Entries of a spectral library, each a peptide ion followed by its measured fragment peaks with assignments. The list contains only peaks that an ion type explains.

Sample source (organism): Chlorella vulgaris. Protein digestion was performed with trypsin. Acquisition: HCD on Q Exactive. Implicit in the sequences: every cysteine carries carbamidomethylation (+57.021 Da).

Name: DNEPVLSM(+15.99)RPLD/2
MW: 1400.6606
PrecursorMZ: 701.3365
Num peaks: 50
102.055 10 immonium E
169.133 58 internal PV-CO
183.149 4 internal PL-CO
197.128 41 internal PV
201.123 3 internal LS
202.082 20 a2
209.092 3 internal EP-H2O
211.143 4 internal PL
212.066 20 b2-H2O
213.050 30 b2-NH3
216.096 3 internal NE-CO
226.081 3 internal NE-H2O
227.103 8 internal EP
230.077 100 b2
244.093 5 internal NE
310.212 10 internal PVL
326.170 3 y3-H2O
331.123 4 a3
341.108 3 b3-H2O
342.092 28 b3-NH3
344.181 11 y3
359.119 24 b3
391.174 3 internal SM(+15.99)R
397.246 3 internal PVLS
424.221 3 y7++
439.145 13 b4-NH3
456.172 7 b4
490.284 6 y9-CH4SO++
500.283 13 y4
504.261 2 internal LSM(+15.99)R
513.273 1 y9-H2O++
522.281 43 y9++
527.244 3 a5
538.212 5 b5-NH3
555.238 5 b5
583.320 7 y5-CH4SO
647.317 15 y5
670.351 40 y6-CH4SO
716.337 3 y6-H2O
734.349 59 y6
783.435 37 y7-CH4SO
829.417 1 y7-H2O
830.413 2 y7-NH3
847.431 66 y7
882.507 12 y8-CH4SO
946.501 17 y8
979.555 69 y9-CH4SO
1043.553 62 y9
1058.483 2 b9
1172.600 2 y10
Conf.: 0.99

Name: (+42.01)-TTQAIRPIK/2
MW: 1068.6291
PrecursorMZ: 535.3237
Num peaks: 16
101.071 39 immonium Q
116.071 8 a1
129.102 100 y1-H2O
130.086 55 y1-NH3
147.113 66 y1
227.103 11 b2-H2O
357.248 5 y3
404.756 10 y7-NH3++
444.213 9 b4
463.793 9 y8++
513.353 11 y4
626.436 14 y5
697.471 39 y6
713.393 5 b6
808.502 12 y7-NH3
825.530 15 y7
Conf.: 0.99

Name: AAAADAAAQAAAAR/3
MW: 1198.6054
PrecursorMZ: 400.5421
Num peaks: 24
101.071 29 immonium Q
112.087 11 immonium R-NH3
115.087 74 a2
143.081 72 b2
158.092 24 y1-NH3
175.119 100 y1
186.123 8 a3
214.118 25 b3
229.128 9 y2-NH3
246.155 14 y2
257.161 12 a4
258.108 35 internal AAD
285.157 21 b4
300.166 8 y3-NH3
317.192 27 y3
329.145 26 internal AAAD
382.172 11 b5-H2O
388.234 40 y4
459.266 60 y5
471.217 26 b6
542.254 13 b7
587.326 30 y6
658.366 19 y7
729.402 14 y8
Conf.: 0.99